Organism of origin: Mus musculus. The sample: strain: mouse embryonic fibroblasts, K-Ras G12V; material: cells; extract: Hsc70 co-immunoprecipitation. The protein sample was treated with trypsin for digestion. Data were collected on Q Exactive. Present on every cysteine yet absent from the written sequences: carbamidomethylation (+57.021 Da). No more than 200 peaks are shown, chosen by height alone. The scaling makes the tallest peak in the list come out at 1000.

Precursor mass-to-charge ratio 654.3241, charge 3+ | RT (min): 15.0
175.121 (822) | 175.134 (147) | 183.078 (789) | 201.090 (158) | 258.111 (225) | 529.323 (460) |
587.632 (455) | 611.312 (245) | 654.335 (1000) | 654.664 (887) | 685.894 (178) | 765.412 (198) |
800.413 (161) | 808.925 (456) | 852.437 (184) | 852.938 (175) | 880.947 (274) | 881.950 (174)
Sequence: (+42.01)-SAGSSCSQTPSRAIPTRR
Estimated confidence: strong, 90%
Modified residues: acetylation on the N-terminus
Elemental formula: C77H133N29O29S
Calculated mass: 1959.9545 Da
Precursor mass error: -2.0 ppm
Intensity explained: 83%
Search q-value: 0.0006
Protein match: Eukaryotic translation initiation factor 4E-binding protein 1 (Eif4ebp1, Q60876)
Residues: 2-19
Organism: Mus musculus
Measured neutral mass: 1959.950 Da
Order taken from the database: S1-A2, C6-I14, P15-R17
Labelled peaks:
175.121,y1
183.078,b2-H2O
201.090,b2
258.111,b3
529.323,y4
654.335,precursor^3
654.664,precursor^3 13C
765.412,y13^2
800.413,y14-NH3^2
808.925,y14^2
852.437,y15^2
852.938,y15^2 13C
880.947,y16^2